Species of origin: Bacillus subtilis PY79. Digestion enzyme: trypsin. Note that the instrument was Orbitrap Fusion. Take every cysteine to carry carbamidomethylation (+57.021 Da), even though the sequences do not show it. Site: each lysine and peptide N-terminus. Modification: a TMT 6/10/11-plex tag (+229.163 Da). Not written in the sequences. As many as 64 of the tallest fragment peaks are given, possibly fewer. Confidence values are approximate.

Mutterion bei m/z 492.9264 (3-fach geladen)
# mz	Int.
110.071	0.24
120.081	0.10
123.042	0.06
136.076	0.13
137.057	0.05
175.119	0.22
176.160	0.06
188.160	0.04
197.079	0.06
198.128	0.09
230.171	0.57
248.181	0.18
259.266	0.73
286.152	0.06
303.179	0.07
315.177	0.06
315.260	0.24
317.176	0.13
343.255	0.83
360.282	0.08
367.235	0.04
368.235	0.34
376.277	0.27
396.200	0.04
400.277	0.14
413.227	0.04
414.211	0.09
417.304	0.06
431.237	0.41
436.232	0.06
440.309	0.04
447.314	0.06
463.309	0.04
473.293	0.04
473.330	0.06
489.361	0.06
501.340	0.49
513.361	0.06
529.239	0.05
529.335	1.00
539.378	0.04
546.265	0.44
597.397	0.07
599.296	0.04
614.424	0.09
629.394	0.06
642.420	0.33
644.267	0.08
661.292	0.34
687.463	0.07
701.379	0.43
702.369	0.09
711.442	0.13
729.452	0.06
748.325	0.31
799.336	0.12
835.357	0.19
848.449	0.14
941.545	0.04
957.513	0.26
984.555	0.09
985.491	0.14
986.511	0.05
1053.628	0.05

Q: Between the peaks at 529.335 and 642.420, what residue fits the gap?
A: A residue mass of 113.084, that of leucine or isoleucine (L/I), matches the observed gap of 113.085.

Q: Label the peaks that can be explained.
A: y1 +R at 175.119 | y2 +Q at 303.179 | y3 +Q at 431.237 | y4 +D at 546.265 | y5 +N(deam) at 661.292 | y6 +S at 748.325 | y7 +S at 835.357 | b1 +L at 343.255 | b2 +W at 529.335 | b3 +L at 642.420 | b4 +S at 729.452 | y2-NH3 at 286.152 | y3-H2O at 413.227 | y3-NH3 at 414.211 | y4-NH3 at 529.239 | y5-NH3 at 644.267 | b4-H2O at 711.442 | a1 at 315.260 | a2 at 501.340 | a3 at 614.424 | intact tag at 230.171

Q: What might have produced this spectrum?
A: LWLSSN(deam)DQQR
Chance of being right: 99%

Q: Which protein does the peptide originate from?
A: Uncharacterized protein YtzC (ytzC, O32073), residues 56 to 65.

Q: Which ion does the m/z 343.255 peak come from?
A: You are looking at b1 at m/z 343.255, which corresponds to the first residue (L), charge 1+.

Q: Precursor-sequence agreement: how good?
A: With a calculated m/z of 492.9263, the error comes to +0.2 ppm.